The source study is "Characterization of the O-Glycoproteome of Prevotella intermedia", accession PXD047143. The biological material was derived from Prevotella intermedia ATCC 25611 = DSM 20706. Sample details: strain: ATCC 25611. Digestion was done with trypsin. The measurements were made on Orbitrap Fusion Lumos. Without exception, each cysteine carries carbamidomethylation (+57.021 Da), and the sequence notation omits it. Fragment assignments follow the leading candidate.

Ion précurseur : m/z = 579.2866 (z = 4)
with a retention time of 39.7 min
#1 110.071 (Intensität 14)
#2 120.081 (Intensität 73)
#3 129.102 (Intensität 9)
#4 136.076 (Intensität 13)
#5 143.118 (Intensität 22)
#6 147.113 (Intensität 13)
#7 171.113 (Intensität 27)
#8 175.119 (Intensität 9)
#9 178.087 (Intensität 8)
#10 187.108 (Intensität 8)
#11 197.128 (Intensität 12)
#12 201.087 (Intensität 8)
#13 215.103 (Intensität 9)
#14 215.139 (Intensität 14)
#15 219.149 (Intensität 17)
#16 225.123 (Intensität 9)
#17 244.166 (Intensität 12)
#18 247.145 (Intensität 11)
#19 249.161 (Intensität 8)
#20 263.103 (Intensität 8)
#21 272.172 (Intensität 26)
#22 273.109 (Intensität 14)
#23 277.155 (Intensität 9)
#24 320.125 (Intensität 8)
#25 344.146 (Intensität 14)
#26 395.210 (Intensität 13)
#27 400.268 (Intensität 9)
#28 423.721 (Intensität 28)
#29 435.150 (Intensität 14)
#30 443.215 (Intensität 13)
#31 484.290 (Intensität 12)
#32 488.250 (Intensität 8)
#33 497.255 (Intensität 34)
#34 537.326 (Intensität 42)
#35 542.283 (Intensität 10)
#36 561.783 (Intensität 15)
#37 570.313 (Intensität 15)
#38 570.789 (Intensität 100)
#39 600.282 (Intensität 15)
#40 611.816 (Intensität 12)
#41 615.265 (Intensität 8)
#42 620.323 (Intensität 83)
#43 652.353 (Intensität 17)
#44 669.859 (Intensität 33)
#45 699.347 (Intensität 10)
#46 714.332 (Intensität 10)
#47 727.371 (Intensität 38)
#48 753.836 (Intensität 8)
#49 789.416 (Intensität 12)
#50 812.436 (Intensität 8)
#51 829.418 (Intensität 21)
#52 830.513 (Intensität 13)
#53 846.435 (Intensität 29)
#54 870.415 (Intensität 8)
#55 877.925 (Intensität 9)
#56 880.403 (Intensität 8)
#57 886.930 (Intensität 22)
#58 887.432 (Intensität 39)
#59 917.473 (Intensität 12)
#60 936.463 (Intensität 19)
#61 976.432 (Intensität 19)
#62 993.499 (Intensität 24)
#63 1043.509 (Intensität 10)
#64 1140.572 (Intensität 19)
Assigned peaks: 175.12: y1, 272.17: y2, 400.27: y3, 537.33: y4, 652.35: y5, 789.42: y6, 395.21: y6^2+, 846.44: y7, 423.72: y7^2+, 993.50: y8, 497.26: y8^2+, 1140.57: y9, 570.79: y9^2+, 620.32: y10^2+, 669.86: y11^2+, 727.37: y12^2+, 829.42: y14^2+, 886.93: y15^2+, 936.46: y16^2+, 443.22: b4, 542.28: b5, 714.33: b7, 976.43: b9, 488.25: y8-H2O^2+, 561.78: y9-H2O^2+, 611.82: y10-NH3^2+, 877.93: y15-H2O^2+, 880.40: b16-H2O^2+, 187.11: int VD-CO, 201.09: int AE, 215.10: int VD, 219.15: int VF-CO, 247.15: int VF, 263.10: int FD, 320.13: int DGF, 344.15: int EVD, 435.15: int DGFD, 110.07: H immonium, 120.08: F immonium, 887.43: y15^2+ M+1
Best candidate: IAEEVDGFDVVFFGHDHKPR
Posterior probability: 0.99
Modifications: none | Elemental formula: C106H152N28O31 | Precursor mass error: -0.2 ppm | Share of listed intensity explained: 76% | Source protein: Bifunctional metallophosphatase/5'-nucleotidase (CTM53_07910, A0AAJ3VFH6) | Residues: 240-259 | Species: Prevotella intermedia | Observed mass: 2313.117 Da